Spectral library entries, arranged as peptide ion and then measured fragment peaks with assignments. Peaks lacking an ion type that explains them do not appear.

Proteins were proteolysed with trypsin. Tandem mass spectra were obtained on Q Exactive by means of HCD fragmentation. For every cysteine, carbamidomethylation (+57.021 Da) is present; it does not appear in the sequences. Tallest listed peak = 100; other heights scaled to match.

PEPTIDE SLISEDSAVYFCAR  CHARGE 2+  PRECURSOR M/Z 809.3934
1088.487,100 (y9)
973.458,92 (y8)
716.316,59 (y5)
815.386,31 (y6)
1199.520,25 (y10-H2O)
553.258,23 (y4)
886.428,22 (y7)
389.161,19 (y3-NH3)
406.190,13 (y3)
201.124,6 (b2)
263.141,6 (internal-VY)
Reliability: 90%

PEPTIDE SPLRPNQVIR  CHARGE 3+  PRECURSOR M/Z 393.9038
498.309,100 (y8(2+))
726.426,44 (y6)
546.835,26 (y9(2+))
489.796,23 (y8-NH3(2+))
441.766,20 (y7(2+))
288.203,17 (y2)
387.272,14 (y3)
433.254,11 (y7-NH3(2+))
183.149,11 (internal-PL-CO)
709.404,9 (y6-NH3)
270.192,8 (y2-H2O)
365.228,8 (y9(3+) iso1)
364.893,7 (y9(3+))
629.372,7 (y5)
367.246,6 (internal-PLR)
515.332,6 (y4)
363.717,5 (y6(2+))
271.175,5 (y2-NH3)
578.345,5 (internal-PLRPN)
538.326,5 (y9-NH3(2+))
706.404,5 (internal-PLRPNQ)
865.494,5 (y7-NH3)
211.144,4 (internal-PL)
185.090,4 (b2)
340.161,4 (internal-PNQ)
612.343,3 (y5-NH3)
Reliability: 99%